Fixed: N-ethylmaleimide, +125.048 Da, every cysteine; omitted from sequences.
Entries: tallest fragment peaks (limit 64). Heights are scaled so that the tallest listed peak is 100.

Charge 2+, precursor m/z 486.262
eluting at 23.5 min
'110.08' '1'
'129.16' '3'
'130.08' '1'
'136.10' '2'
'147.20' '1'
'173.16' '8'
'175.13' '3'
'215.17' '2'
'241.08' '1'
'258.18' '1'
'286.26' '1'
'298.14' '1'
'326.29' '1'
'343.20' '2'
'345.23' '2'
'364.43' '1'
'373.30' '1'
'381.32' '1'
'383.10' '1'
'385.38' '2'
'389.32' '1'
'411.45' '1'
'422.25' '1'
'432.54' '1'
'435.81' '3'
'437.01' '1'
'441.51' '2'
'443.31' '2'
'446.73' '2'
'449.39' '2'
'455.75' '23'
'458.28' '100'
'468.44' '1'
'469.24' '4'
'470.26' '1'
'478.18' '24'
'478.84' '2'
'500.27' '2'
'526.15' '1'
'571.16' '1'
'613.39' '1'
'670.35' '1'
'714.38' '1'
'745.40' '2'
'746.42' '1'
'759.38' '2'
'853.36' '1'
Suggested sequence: ETQVAPAQK
Estimated confidence: 50%
Lower-ranked matches: none found
Fragment ions:
- 129.16: y1-H2O
- 458.28: b4
- 478.18: precursor-NH3(2+)

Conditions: Organisms in this study: Homo sapiens and Mus musculus. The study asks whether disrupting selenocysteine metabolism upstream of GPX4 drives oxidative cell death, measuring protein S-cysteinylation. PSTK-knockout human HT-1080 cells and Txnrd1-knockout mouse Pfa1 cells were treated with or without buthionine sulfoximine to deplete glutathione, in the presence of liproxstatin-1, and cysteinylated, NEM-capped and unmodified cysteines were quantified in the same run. Experimental condition: extract: in-gel tryptic digest. Protease: trypsin. These are HCD spectra acquired on Orbitrap Fusion Lumos. Fragments were measured at unit resolution, so match them within 0.5 m/z.